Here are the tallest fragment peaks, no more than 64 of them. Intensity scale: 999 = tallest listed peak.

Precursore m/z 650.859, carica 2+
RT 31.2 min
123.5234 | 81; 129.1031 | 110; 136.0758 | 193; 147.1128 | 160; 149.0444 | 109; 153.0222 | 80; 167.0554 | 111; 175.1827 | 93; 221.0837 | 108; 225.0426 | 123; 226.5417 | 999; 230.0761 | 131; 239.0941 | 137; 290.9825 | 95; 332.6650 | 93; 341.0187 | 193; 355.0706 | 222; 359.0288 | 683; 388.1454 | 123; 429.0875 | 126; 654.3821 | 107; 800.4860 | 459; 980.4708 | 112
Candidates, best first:
1. NDGTLPLSKDIK (fairly confident)
Matched intensity: 21% | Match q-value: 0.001 | Precursor neutral mass: 1299.703 Da | Order taken from the database: N1-D2, G3-T4, P6-I11
Annotated peaks: 147.1128 (y1) | 800.4860 (y7) | 230.0761 (b2) | 388.1454 (b4) | 129.1031 (y1-H2O)

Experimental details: The origin of the sample is Fomitopsis pinicola. The enzyme used for digestion was trypsin. Instrument | Orbitrap Exploris 480.